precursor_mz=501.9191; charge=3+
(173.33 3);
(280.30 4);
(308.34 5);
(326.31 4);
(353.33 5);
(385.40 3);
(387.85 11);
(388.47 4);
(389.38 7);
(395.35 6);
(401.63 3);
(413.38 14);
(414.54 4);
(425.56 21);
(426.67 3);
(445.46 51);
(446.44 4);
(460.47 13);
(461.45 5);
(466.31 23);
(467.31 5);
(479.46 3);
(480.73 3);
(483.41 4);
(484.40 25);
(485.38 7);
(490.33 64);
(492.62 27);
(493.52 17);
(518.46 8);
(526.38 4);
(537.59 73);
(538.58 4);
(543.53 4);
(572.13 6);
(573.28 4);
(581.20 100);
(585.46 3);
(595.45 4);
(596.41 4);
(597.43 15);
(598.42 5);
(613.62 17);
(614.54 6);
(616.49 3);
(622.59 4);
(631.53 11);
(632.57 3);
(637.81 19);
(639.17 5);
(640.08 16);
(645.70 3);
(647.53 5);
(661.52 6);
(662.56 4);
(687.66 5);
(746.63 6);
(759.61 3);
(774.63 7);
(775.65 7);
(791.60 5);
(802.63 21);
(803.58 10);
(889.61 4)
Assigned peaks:
445.46,y(8)^2
537.59,y(10)^2 +AI
581.20,y(11)^2 +S
637.81,y(12)^2 +L
425.56,y(12)^3
387.85,y(7)^2 or y(11)^3
Ranked matches:
1. ETLSAIDSAHNAFK, probability 0.99
Modified residues: none
Share of listed intensity explained: 37%
Backbone bonds with an ion: 4 of 13
Neutral mass: 1502.735 Da
Residues the ladder does not order: E1-T2, A5-I6, D7-K14

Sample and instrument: The biological material was derived from Selaginella moellendorffii. Proteins were proteolysed with trypsin. Spectra were acquired on Orbitrap Fusion Lumos. Fragment m/z values are accurate only to about 0.5.